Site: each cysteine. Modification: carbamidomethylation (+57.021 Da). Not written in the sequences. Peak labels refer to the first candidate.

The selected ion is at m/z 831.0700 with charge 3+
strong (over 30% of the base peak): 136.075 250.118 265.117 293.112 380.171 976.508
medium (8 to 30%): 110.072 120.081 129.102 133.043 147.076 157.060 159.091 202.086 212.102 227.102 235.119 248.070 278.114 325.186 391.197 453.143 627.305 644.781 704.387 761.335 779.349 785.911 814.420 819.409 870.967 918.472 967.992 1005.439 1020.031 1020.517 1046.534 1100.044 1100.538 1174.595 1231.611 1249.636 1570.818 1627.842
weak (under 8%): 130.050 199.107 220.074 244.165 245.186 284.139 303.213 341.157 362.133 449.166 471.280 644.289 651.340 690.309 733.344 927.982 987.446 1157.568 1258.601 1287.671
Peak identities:
303.213 y2 +RK
704.387 y5 +QSW
819.409 y6 +N[Deamidated]
918.472 y7 +V
1046.534 y8 +Q
1174.595 y9 +Q
1287.671 y10 +I
1570.818 y12 +PW
785.911 y12(2+)
1627.842 y13 +G
814.420 y13(2+)
870.967 y14(2+) +L
927.982 y15(2+) +N
976.508 y16(2+) +P
1020.031 y17(2+) +S
1100.044 y18(2+) +C
293.112 b2 +YE
453.143 b3 +C
129.102 y1-H2O
471.280 y3-H2O
1157.568 y9-NH3
967.992 y16-NH3(2+)
265.117 a2
212.102 int(PN)
220.074 int(CS-CO)
248.070 int(CS)
284.139 int(PW)
325.186 int(PNL)
133.043 Imm-C(cam)
136.075 Imm-Y
159.091 Imm-W
1100.538 y18(2+) isotope
Best candidate: YECSPNLGPWIQQVN[Deamidated]QSWRK
Posterior probability: 0.98
Molecular formula: C111H163N31O33S
Monoisotopic mass: 2490.1750 Da
Precursor error: +5.3 ppm
Bonds covered: 14 of 19
From protein: Folate receptor beta (FOLR2, P14207)
Residues: 101-120
Protein's organism: Homo sapiens
Order not shown by the fragments: Y1-E2, P9-W10, Q16-W18, R19-K20

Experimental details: The biological material was derived from Homo sapiens. Recorded for this sample: material: urine; clinical group: healthy; extract: protein fraction (ultrafiltration retentate, digested); fraction: fraction 6; method: LC-MS/MS, Q Exactive. Note that fragmentation was by HCD.